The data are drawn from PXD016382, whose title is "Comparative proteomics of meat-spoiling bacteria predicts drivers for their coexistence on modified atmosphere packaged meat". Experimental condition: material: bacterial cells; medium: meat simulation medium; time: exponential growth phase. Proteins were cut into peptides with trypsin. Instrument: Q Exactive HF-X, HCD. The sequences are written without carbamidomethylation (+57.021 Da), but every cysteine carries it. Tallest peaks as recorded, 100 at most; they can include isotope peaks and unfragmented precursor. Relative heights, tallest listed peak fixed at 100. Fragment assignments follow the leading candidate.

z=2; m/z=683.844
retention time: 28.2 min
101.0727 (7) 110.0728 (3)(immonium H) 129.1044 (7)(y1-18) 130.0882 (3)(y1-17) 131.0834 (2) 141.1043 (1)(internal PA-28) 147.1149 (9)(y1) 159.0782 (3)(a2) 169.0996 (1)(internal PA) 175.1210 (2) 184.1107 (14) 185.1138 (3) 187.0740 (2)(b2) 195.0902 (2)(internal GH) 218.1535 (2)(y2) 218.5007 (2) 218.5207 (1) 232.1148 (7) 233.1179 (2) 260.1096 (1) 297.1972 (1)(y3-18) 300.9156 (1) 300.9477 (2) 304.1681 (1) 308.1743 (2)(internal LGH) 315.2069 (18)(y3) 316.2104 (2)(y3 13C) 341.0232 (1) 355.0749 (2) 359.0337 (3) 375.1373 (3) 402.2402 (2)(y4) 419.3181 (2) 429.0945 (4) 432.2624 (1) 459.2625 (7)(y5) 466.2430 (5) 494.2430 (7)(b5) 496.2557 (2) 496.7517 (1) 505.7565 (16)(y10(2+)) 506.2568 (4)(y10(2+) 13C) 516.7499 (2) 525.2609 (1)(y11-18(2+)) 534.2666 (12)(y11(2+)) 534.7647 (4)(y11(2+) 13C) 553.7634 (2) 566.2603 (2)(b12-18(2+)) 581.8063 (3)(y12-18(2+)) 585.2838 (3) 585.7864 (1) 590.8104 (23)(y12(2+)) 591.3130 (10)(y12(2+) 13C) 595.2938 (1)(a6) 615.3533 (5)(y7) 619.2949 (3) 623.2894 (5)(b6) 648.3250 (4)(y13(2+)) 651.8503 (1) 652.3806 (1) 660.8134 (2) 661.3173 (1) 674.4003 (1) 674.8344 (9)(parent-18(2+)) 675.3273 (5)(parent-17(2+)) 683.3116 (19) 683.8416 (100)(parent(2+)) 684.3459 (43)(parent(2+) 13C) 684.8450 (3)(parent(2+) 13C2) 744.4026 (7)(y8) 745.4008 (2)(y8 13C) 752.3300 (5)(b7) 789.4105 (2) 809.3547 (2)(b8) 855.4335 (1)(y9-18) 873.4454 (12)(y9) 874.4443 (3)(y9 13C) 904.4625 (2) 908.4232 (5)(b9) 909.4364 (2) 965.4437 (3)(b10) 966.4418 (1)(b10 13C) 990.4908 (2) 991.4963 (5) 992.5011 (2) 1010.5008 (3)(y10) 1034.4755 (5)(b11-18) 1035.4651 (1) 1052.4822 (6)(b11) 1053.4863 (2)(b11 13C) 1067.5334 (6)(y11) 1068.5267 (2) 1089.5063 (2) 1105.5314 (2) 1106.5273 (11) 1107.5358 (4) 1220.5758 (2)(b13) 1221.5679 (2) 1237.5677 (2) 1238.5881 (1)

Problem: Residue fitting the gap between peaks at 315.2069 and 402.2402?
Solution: The gap comes to 87.0333. The residue that fits is serine (S), residue mass 87.0320.

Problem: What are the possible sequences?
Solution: ADLGHEEGVGSPAK
Assignment confidence: 99%

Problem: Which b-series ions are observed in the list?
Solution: b2, b5, b6, b7, b8, b9, b10, b11 and b13.

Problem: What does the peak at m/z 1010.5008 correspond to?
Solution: m/z 1010.5008 represents y10, namely the last 10 residues (HEEGVGSPAK), charge 1+.

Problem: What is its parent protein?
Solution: DNA-binding response regulator (CKN69_01400, A0A2R7ZYJ2, Carnobacterium divergens), residues 121 to 134.

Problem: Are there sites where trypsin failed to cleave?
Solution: No missed cleavages.